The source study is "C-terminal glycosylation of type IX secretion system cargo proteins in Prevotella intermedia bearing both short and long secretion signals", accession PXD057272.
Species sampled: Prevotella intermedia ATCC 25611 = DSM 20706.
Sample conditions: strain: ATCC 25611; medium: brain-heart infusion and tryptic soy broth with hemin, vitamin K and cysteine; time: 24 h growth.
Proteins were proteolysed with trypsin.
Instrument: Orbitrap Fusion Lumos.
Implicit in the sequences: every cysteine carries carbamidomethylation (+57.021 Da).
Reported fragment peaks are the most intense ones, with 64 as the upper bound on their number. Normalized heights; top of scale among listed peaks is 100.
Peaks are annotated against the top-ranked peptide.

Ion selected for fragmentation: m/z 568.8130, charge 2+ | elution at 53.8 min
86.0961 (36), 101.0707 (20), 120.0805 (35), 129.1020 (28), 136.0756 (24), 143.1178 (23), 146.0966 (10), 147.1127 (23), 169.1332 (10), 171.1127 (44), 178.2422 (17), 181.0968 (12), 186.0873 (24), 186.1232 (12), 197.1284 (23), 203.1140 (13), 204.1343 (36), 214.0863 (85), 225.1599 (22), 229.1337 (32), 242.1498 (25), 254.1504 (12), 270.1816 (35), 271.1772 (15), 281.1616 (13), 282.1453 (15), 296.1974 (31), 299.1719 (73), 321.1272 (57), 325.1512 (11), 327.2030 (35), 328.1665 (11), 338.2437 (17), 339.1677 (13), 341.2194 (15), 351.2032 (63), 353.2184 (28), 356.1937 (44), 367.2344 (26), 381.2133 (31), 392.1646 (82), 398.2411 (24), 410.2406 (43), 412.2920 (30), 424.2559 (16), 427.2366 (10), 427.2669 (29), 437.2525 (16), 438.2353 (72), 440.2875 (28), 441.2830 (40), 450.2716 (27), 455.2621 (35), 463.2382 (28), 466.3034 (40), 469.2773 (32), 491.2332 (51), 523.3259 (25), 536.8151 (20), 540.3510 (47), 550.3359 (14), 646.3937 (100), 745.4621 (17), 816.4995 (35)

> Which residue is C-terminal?
K, lysine.

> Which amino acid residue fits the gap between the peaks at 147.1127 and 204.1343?
Gap of 57.0216 observed, consistent with residue mass 57.0215 for glycine (G).

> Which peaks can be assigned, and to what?
120.0805	imm F
129.1020	y1-H2O
146.0966	a1
147.1127	y1
186.1232	y2-H2O
204.1343	y2
296.1974	int. VPV
321.1272	b2
328.1665	b3-CH4SO
351.2032	y3
367.2344	int. AVPV
392.1646	b3
427.2366	b4-CH4SO
450.2716	y4
463.2382	a4
491.2332	b4
536.8151	precursor-CH4SO^2+
646.3937	y6
745.4621	y7
816.4995	y8

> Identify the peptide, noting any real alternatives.
(+26)-FM(ox)AVPVVFGK
Confidence: 0.90

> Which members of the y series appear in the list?
y1, y2, y3, y4, y6, y7 and y8.

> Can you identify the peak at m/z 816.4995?
That's y8 at m/z 816.4995, in other words the last 8 residues (AVPVVFGK), charge 1+.

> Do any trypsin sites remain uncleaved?
The peptide contains none.

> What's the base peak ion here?
The peak at m/z 646.3937 is y6: the last 6 residues (PVVFGK), charge 1+.